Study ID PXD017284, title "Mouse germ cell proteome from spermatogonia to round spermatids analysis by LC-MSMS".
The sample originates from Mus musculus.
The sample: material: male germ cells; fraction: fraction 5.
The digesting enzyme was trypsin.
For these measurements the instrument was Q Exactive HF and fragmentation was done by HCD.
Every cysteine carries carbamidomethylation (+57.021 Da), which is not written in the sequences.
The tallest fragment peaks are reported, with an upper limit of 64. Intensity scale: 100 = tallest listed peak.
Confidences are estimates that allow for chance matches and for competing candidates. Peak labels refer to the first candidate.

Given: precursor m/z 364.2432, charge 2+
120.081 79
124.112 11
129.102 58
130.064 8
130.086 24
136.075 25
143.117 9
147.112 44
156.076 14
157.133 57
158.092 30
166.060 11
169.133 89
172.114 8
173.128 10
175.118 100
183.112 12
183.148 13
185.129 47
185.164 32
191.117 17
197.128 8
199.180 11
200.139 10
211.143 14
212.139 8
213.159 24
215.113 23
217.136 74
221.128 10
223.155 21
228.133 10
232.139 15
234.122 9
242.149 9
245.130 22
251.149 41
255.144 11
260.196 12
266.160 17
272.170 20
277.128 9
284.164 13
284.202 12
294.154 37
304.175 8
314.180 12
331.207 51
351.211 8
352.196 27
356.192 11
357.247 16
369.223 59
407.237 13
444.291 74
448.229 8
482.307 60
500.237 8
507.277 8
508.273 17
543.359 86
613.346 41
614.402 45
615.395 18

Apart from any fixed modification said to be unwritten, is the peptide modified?
No reportable modification.

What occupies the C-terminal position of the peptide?
Arginine, R.

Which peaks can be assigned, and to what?
- a2+, 157.133
- y1-NH3+, 158.092
- y1+, 175.118
- b2+, 185.129
- y2-NH3+, 215.113
- y2+, 232.139
- y3-NH3+, 314.180
- y3+, 331.207
- y4+, 444.291
- y5+, 543.359
- y6+, 614.402

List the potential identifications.
- LAVLVGR: 99%

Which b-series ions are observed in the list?
b2.

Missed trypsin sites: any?
Missed sites: 0.

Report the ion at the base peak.
m/z 175.118 is labelled y1+, which refers to the last residue (R), charge 1+.